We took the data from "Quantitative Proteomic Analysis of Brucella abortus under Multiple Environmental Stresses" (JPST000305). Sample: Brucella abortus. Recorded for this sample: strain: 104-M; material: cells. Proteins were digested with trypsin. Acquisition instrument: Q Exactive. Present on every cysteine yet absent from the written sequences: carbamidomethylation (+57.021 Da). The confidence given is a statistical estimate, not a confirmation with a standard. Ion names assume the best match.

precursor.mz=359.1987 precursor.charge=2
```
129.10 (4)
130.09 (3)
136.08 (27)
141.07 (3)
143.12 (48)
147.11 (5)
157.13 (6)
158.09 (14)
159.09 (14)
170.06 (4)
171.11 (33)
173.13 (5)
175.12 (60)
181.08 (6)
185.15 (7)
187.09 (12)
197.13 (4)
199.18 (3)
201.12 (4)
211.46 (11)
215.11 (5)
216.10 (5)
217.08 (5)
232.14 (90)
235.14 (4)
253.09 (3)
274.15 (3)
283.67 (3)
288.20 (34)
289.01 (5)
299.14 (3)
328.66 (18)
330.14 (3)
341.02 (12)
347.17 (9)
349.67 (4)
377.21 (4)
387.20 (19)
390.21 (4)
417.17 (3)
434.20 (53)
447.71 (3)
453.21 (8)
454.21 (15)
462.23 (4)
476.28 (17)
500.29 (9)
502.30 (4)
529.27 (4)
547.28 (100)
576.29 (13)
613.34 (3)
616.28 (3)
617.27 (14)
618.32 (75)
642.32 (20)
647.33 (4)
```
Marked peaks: 175.12 = y(1) | 232.14 = y(2) | 347.17 = y(3) | 434.20 = y(4) | 547.28 = y(5) | 274.15 = y(5)++ | 618.32 = y(6) | 158.09 = y(1)-NH3 | 215.11 = y(2)-NH3 | 330.14 = y(3)-NH3 | 417.17 = y(4)-NH3 | 529.27 = y(5)-H2O | 143.12 = a(2) | 173.13 = int LS-CO | 201.12 = int LS
Peptide matches: {"VALSDGR": 0.99}
Modified residues: none; Error: +1.6 ppm; Protein: Serine protease (BruAb1_1212, Q57CT4); Position in protein: 125-131